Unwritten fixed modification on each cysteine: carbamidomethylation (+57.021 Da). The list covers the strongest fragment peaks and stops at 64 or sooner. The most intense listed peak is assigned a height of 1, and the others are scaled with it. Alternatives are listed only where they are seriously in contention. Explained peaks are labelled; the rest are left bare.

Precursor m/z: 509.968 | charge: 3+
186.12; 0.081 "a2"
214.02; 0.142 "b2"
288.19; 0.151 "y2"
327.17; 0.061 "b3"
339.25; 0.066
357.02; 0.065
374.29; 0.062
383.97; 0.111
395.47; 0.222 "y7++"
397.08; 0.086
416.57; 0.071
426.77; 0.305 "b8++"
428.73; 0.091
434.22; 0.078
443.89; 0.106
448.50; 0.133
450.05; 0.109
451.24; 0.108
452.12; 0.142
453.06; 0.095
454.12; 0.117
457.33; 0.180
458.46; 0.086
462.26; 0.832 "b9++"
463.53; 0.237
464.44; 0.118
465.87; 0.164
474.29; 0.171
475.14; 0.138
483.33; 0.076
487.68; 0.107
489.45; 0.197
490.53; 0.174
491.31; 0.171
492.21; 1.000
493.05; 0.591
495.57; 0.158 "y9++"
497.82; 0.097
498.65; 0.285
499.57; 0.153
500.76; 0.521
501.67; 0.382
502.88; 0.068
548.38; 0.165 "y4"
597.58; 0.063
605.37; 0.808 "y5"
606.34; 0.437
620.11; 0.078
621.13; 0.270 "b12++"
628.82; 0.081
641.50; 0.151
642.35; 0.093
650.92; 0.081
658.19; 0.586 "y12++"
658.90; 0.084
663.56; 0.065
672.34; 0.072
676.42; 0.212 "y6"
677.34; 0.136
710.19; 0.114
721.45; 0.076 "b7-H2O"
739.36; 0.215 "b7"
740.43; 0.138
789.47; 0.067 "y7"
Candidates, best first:
- NVIDPSIIAGFIIR (99%)
Mods: none; Calculated monoisotopic mass: 1526.8821 Da; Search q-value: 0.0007; Protein: Uncharacterized protein (KP509_36G009700, A0A8T2QB01); Taxon: Ceratopteris richardii; Order not shown by the fragments: N1-V2, D4-P5, S6-I7, F11-I12, I13-R14

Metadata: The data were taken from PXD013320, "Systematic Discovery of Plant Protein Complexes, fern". Taxonomy: Ceratopteris richardii. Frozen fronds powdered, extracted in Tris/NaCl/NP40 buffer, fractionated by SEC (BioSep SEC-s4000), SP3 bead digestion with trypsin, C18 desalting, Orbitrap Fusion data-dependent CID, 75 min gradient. Sample conditions: run type: fraction series; material: frond extract; extract: native extract, size exclusion chromatography. Digestion: trypsin. MS used: Orbitrap Fusion. Fragment masses are of low resolution, good to about 0.5 m/z.